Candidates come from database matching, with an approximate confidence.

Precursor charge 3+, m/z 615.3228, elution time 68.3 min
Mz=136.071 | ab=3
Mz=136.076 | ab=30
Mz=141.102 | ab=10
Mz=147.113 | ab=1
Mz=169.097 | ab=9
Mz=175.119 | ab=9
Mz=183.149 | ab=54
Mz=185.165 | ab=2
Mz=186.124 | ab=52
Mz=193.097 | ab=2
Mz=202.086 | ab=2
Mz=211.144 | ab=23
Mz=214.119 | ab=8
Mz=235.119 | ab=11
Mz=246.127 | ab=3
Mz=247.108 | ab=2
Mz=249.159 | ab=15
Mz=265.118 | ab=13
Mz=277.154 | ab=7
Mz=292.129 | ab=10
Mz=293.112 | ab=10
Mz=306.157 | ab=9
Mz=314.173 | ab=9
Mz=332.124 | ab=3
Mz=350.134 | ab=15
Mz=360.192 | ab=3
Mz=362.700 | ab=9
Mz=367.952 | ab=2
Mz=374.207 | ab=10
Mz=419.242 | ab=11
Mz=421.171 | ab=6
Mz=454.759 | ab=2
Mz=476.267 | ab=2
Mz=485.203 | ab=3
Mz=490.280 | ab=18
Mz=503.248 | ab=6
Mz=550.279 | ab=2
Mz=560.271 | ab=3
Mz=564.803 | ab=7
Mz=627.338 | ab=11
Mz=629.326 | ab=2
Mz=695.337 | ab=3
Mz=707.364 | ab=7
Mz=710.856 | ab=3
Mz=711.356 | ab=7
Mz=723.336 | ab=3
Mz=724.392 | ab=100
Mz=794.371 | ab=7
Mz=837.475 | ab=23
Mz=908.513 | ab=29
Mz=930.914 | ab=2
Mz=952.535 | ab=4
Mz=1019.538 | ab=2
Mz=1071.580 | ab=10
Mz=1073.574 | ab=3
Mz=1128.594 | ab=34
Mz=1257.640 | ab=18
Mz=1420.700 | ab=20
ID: NVPIYEGYALPHAIMR
Assignment confidence: firm, 99%
Modifications: none; Precursor mass error: +0.8 ppm; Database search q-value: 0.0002; Observed mass: 1842.947 Da; Specificity: one end was not made by the enzyme; Residues the ladder does not order: N1-V2, P3-I4
Assignments:
Mz=136.071 | ab=3 | ann=n/a
Mz=136.076 | ab=30 | ann=imm(Y)
Mz=141.102 | ab=10 | ann=n/a
Mz=147.113 | ab=1 | ann=n/a
Mz=169.097 | ab=9 | ann=n/a
Mz=175.119 | ab=9 | ann=y1
Mz=183.149 | ab=54 | ann=internal-PI-CO
Mz=185.165 | ab=2 | ann=n/a
Mz=186.124 | ab=52 | ann=a2
Mz=193.097 | ab=2 | ann=n/a
Mz=202.086 | ab=2 | ann=n/a
Mz=211.144 | ab=23 | ann=internal-PI
Mz=214.119 | ab=8 | ann=b2
Mz=235.119 | ab=11 | ann=internal-PH
Mz=246.127 | ab=3 | ann=n/a
Mz=247.108 | ab=2 | ann=n/a
Mz=249.159 | ab=15 | ann=internal-IY-CO
Mz=265.118 | ab=13 | ann=internal-YE-CO
Mz=277.154 | ab=7 | ann=internal-IY
Mz=292.129 | ab=10 | ann=internal-GYA
Mz=293.112 | ab=10 | ann=internal-YE
Mz=306.157 | ab=9 | ann=y2
Mz=314.173 | ab=9 | ann=y5^2+
Mz=332.124 | ab=3 | ann=internal-YEG-H2O
Mz=350.134 | ab=15 | ann=internal-YEG
Mz=360.192 | ab=3 | ann=n/a
Mz=362.700 | ab=9 | ann=y6^2+
Mz=367.952 | ab=2 | ann=n/a
Mz=374.207 | ab=10 | ann=internal-PIY
Mz=419.242 | ab=11 | ann=y3
Mz=421.171 | ab=6 | ann=internal-EGYA
Mz=454.759 | ab=2 | ann=y8^2+
Mz=476.267 | ab=2 | ann=n/a
Mz=485.203 | ab=3 | ann=n/a
Mz=490.280 | ab=18 | ann=y4
Mz=503.248 | ab=6 | ann=internal-PIYE
Mz=550.279 | ab=2 | ann=internal-PHAIM
Mz=560.271 | ab=3 | ann=internal-PIYEG
Mz=564.803 | ab=7 | ann=y10^2+
Mz=627.338 | ab=11 | ann=y5
Mz=629.326 | ab=2 | ann=y11^2+
Mz=695.337 | ab=3 | ann=n/a
Mz=707.364 | ab=7 | ann=y6-NH3
Mz=710.856 | ab=3 | ann=y12^2+
Mz=711.356 | ab=7 | ann=n/a
Mz=723.336 | ab=3 | ann=internal-PIYEGY
Mz=724.392 | ab=100 | ann=y6
Mz=794.371 | ab=7 | ann=n/a
Mz=837.475 | ab=23 | ann=y7
Mz=908.513 | ab=29 | ann=y8
Mz=930.914 | ab=2 | ann=n/a
Mz=952.535 | ab=4 | ann=n/a
Mz=1019.538 | ab=2 | ann=n/a
Mz=1071.580 | ab=10 | ann=y9
Mz=1073.574 | ab=3 | ann=n/a
Mz=1128.594 | ab=34 | ann=y10
Mz=1257.640 | ab=18 | ann=y11
Mz=1420.700 | ab=20 | ann=y12

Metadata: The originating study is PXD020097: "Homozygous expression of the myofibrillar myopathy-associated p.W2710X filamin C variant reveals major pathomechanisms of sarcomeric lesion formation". Taxonomy: Mus musculus. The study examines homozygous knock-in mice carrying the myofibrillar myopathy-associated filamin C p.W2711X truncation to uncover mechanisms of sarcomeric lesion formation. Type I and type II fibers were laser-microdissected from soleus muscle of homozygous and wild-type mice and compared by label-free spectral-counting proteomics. Recorded for this sample: material: soleus muscle fiber sarcoplasm, laser-microdissected; extract: tryptic digest. Proteolysis was carried out with trypsin. Mass spectrometer used: Q Exactive.